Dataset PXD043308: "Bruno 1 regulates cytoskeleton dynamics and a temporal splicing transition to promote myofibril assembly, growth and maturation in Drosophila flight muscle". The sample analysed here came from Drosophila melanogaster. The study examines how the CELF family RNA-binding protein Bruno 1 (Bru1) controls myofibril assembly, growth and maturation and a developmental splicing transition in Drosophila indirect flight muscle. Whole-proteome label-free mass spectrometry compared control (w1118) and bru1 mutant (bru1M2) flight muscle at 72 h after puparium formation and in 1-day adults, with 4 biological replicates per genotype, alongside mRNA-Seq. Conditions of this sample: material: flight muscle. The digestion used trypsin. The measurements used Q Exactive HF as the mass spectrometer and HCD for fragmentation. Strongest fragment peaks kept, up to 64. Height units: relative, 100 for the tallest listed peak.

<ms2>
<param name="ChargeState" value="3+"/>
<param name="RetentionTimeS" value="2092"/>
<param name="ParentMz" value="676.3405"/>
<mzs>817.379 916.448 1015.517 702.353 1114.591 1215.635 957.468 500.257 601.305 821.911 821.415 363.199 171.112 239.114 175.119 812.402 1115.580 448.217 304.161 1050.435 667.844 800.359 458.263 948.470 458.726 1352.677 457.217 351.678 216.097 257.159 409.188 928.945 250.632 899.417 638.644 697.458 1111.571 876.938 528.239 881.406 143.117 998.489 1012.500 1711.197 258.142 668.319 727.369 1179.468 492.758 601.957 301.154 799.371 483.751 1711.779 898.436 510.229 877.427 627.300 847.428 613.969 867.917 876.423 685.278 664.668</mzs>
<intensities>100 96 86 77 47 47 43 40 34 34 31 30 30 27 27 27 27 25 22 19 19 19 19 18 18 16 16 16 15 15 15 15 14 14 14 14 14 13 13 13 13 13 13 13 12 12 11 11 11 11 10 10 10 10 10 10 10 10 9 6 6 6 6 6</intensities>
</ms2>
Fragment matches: 175.119 y1 +R; 363.199 y3 +TS; 500.257 y4 +H; 250.632 y4++; 601.305 y5 +T; 301.154 y5++; 702.353 y6 +T; 351.678 y6++; 817.379 y7 +D; 409.188 y7++; 916.448 y8 +V; 458.726 y8++; 1015.517 y9 +V; 1114.591 y10 +V; 1215.635 y11 +T; 1352.677 y12 +H; 727.369 y13++ +T; 821.415 y15++ +ST; 928.945 y17++ +SQ; 957.468 y18++ +G; 638.644 y18+++; 171.112 b2 +LG; 258.142 b3 +S; 812.402 b8; 457.217 b9++ +T; 1012.500 b10 +V; 1111.571 b11 +V; 799.371 y7-H2O; 800.359 y7-NH3; 898.436 y8-H2O; 899.417 y8-NH3; 998.489 y9-NH3; 667.844 y12-H2O++; 876.423 y16-H2O++; 876.938 y16-NH3++; 948.470 y18-H2O++; 448.217 b9-H2O++; 143.117 a2; 216.097 SQ internal; 239.114 TH internal; 821.911 y15++ iso1
Sequence: LGSQSTTHTVVVDTTHTSR
Estimated probability: 99%
Mods: none | Elemental formula: C83H139N27O32 | Calculated monoisotopic mass: 2026.0079 Da | Precursor mass error: -4.1 ppm | Share of listed intensity explained: 80% | Bonds covered: 16 of 18 | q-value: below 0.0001